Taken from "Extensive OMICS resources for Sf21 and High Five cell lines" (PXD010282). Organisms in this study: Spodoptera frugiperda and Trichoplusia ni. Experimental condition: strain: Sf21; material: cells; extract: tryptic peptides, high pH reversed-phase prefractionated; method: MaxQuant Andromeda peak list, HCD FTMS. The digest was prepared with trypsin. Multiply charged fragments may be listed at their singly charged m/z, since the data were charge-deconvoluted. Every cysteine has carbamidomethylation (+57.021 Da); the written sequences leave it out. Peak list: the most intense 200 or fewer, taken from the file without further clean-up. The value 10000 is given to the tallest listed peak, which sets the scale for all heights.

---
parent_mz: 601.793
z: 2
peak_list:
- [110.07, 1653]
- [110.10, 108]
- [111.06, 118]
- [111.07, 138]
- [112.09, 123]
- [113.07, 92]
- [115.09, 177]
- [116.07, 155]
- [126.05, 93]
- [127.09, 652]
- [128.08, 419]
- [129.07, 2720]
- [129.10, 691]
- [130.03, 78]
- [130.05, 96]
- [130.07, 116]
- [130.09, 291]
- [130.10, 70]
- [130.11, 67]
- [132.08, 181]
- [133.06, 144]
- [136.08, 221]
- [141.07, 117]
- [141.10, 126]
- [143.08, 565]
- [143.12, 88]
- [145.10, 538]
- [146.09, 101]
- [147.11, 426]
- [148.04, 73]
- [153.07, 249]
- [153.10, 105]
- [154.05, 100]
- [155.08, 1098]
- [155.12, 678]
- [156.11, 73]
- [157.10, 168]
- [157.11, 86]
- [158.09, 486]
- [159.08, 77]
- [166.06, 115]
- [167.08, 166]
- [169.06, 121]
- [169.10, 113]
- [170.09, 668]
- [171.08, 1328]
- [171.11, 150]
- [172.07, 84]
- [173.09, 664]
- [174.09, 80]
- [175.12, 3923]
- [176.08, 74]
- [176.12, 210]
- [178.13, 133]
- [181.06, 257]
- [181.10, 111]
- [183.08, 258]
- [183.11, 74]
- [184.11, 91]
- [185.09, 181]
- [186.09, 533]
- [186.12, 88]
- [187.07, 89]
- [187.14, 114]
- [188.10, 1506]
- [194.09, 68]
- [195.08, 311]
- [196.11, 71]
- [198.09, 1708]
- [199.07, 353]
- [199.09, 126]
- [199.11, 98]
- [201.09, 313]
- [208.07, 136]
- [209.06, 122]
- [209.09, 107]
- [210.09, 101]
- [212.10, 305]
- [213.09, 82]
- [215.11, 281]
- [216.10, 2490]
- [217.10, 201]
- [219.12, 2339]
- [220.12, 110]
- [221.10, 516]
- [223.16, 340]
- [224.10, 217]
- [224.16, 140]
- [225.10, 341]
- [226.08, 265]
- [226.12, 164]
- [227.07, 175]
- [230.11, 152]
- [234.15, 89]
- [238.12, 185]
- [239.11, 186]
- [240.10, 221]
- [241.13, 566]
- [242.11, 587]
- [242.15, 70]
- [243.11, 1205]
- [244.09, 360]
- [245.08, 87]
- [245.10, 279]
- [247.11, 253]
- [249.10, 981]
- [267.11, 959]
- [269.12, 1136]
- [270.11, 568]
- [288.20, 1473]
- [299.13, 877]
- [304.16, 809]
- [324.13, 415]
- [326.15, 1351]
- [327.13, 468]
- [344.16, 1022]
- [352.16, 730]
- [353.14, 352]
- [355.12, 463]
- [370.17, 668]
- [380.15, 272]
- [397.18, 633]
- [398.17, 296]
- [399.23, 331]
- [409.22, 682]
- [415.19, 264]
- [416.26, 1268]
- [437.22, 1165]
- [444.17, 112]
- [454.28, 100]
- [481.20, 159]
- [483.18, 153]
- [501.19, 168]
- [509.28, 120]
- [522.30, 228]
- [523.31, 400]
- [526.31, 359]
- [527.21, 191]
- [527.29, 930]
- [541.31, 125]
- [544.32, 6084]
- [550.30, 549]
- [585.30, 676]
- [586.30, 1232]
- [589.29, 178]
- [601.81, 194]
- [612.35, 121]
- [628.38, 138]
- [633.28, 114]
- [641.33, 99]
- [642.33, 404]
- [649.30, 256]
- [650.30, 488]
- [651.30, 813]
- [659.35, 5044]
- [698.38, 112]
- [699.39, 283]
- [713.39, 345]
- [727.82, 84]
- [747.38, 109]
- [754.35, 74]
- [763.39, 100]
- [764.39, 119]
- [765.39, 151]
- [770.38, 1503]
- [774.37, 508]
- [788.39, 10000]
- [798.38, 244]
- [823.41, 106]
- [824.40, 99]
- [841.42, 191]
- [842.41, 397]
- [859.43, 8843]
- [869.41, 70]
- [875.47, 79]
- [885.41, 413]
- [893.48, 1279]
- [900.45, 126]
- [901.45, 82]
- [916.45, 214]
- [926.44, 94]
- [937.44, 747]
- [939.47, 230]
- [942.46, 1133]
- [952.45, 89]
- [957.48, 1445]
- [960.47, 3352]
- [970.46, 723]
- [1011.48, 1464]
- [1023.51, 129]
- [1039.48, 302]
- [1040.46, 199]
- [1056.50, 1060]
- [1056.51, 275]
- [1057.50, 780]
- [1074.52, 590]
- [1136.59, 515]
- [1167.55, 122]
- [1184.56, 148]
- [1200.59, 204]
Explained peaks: 175.12 = y1 | 288.20 = y2 | 416.26 = y3 | 544.32 = y4 | 659.35 = y5 | 788.39 = y6 | 859.43 = y7 | 960.47 = y8 | 1074.52 = y9 | 129.07 = b2 | 243.11 = b3 | 344.16 = b4 | 415.19 = b5 | 157.11 = y1-H2O | 158.09 = y1-NH3 | 399.23 = y3-NH3 | 526.31 = y4-H2O | 527.29 = y4-NH3 | 641.33 = y5-H2O | 642.33 = y5-NH3 | 770.38 = y6-H2O | 841.42 = y7-H2O | 842.41 = y7-NH3 | 942.46 = y8-H2O | 1056.51 = y9-H2O | 111.06 = b2-H2O | 225.10 = b3-H2O | 226.08 = b3-NH3 | 326.15 = b4-H2O | 327.13 = b4-NH3 | 397.18 = b5-H2O | 398.17 = b5-NH3 | 527.21 = b6-NH3 | 215.11 = a3 | 145.10 = internal-TA-CO | 155.08 = internal-TA-H2O | 173.09 = internal-TA | 183.08 = internal-AE-H2O | 186.09 = internal-AN | 188.10 = internal-NT-CO | 198.09 = internal-NT-H2O | 201.09 = internal-AE | 216.10 = internal-NT | 227.07 = internal-ED-H2O | 242.15 = internal-QL | 244.09 = internal-DQ | 245.08 = internal-ED | 444.17 = internal-AEDQ | 501.19 = internal-EDQQ | 112.09 = imm(R-NH3) | 174.09 = internal-TA M+1 | 176.12 = y1 M+1 | 199.09 = internal-NT-H2O M+1 | 217.10 = internal-NT M+1
Suggested sequence: GANTAEDQQLR (near certain)
Chemical formula: C47H79N17O20
Share of listed intensity explained: 57%
Precursor neutral mass: 1201.571 Da
Order not fixed by the main ion series: G1-A2